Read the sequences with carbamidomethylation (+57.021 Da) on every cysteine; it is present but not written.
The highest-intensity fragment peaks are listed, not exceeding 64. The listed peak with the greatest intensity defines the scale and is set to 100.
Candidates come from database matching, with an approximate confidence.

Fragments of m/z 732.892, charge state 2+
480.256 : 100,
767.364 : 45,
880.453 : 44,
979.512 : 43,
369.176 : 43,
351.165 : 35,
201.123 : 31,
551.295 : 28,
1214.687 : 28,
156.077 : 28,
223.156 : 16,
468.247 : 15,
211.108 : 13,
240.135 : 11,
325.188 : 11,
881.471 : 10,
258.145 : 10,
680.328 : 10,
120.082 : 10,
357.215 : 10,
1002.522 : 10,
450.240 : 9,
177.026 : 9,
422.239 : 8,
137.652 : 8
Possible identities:
1. EVGTVVISEAPGGLH (0.99)
Modifications: none; Monoisotopic mass: 1463.7620 Da; Matched intensity: 74%; Backbone bonds with an ion: 7 of 14; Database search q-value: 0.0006; Peptide ends: one end was not made by the enzyme
Assigned peaks:
y1	156.077
a2	201.123
b2-H2O	211.108
a3	258.145
internal PGGL	325.188
internal VGTV	357.215
b4-H2O	369.176
b5-H2O	468.247
y5	480.256
y6	551.295
y7	680.328
y8	767.364
y9	880.453
y10	979.512

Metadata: Sample organism: Brucella abortus. Recorded for this sample: strain: 104-M; material: cells. The sample was digested using trypsin. Acquisition was done on Q Exactive.